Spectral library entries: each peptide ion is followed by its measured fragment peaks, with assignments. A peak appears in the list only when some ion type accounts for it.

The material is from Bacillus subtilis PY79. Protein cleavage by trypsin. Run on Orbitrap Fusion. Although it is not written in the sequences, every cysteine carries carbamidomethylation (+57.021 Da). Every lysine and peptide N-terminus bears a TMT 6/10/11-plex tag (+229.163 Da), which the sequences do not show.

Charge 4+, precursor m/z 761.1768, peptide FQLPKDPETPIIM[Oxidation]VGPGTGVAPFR
155.0819	3	internal GP
175.1194	3	y1
183.1497	5	internal LP-CO
211.1447	4	internal LP
230.1709	8	whole tag
261.1276	2	internal IM[Oxidation]
313.1519	2	internal GPGT
324.2292	2	internal PII
377.2400	4	b1
402.2149	6	y3-NH3
419.2415	6	y3
471.2634	2	internal PIIM[Oxidation]
473.2525	3	y4-NH3
490.2792	7	y4
505.2990	10	b2
570.3466	4	internal PKD
589.3481	2	y5
590.3893	2	a3
618.3835	11	b3
646.3693	12	y6
747.4174	6	y7
786.4277	2	y8-H2O
804.4389	11	y8
883.4810	6	y9-H2O
901.4913	37	y9
940.5020	4	y10-H2O
958.5129	29	y10
1057.5809	15	y11
1072.6920	10	b5
1140.6176	5	y12-CH4SO
1187.7214	100	b6
1253.7032	2	y13-CH4SO
1385.8236	7	a8
1413.8070	34	b8
1496.8514	39	b9-H2O
1583.9250	3	a10
1593.9067	10	b10-H2O
1611.9160	10	b10
1697.0084	22	a11
1725.0038	61	b11
1810.0906	3	a12
1838.0874	17	b12
1921.1230	4	b13-CH4SO
1985.1195	5	b13
Posterior probability: 99%

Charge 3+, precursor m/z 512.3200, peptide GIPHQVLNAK
101.0711	10	imm Q
110.0714	26	imm H
230.1707	66	whole tag
287.1924	9	b1
372.2822	17	a2
376.2769	46	y1
400.2773	100	b2
429.3036	6	y2-H2O
447.3145	31	y2
497.3304	19	b3
544.3314	7	y3-NH3
561.3579	38	y3
606.3950	43	a4
634.3898	91	b4
674.4424	43	y4
734.4546	16	a5
762.4488	75	b5
773.5117	20	y5
833.5219	5	a6
861.5167	8	b6
884.5436	6	y6-NH3
Posterior probability: 99%